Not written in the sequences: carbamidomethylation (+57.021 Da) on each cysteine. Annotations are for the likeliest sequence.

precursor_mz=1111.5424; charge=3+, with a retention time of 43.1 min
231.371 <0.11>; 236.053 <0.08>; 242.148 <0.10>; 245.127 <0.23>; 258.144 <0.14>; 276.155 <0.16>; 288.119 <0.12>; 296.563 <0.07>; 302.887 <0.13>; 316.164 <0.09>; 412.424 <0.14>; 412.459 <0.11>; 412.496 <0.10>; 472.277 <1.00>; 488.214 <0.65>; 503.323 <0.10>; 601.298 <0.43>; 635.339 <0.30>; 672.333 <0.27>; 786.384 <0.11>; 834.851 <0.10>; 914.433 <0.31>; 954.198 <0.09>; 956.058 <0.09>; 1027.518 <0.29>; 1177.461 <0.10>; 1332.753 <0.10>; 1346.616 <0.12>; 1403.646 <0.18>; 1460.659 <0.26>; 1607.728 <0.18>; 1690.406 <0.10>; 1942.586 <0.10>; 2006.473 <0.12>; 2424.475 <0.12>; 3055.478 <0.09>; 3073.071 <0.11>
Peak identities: 472.28 is y4, 488.21 is b5, 601.30 is b6, 914.43 is b9, 635.34 is y5, 1027.52 is b10, 672.33 is b7, 1460.66 is y13, 245.13 is b2, 1403.65 is y12, 1607.73 is y14, 276.16 is y2, 258.14 is y2-H2O, 1346.62 is y11, 288.12 is internal-ATD, 786.38 is b8, 242.15 is internal-QL, 316.16 is b3
Suggested sequence: [+26.0157]-AFAGDIANQLATDAVQIFGGYGFNTEYPVEK
Confidence: strong, 90%
Matched intensity: 71% | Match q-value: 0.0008 | Protein match: Medium-chain specific acyl-CoA dehydrogenase, mitochondrial (Acadm, P45952) | Position in protein: 359-389

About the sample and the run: Organism of origin: Mus musculus. Experimental condition: genotype: wild type; treatment: IgG control pull-down. The peptides result from digestion with trypsin. Fragmentation by HCD; spectra measured on Q Exactive.